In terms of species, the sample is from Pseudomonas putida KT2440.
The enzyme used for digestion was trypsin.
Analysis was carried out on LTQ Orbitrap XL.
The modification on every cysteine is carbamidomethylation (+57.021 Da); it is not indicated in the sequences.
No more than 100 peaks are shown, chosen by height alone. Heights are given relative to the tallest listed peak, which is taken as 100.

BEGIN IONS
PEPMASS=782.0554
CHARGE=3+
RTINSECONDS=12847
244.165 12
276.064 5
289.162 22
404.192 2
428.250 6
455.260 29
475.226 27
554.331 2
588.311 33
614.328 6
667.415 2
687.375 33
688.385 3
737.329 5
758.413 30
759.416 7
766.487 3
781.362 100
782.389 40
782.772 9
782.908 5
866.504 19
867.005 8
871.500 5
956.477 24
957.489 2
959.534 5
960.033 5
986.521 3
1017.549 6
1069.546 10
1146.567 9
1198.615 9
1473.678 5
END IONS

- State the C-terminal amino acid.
  Arginine (R).

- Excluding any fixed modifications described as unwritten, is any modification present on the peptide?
  No modification to report.

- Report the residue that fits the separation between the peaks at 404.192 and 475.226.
  Gap of 71.034 observed, consistent with residue mass 71.037 for alanine (A).

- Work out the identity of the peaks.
  y3 +GGR 289.162, y4 +D 404.192, y5 +A 475.226, y6 +L 588.311, y7 +V 687.375, y8 +A 758.413, y9 +L 871.500, y10 +D 986.521, y11 +C 1146.567, b8 956.477, b9 +L 1069.546, b10 +E 1198.615, b12 +CD 1473.678, b12++ 737.329, internal CD 276.064, y7 M+1 688.385, y8 M+1 759.416, b8 M+1 957.489

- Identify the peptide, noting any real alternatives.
  LRLNDDTQLECDLAVLADGGR
Confidence in the match: 99%

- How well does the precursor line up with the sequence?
  m/z (calc) = 782.0569; error = -1.9 ppm.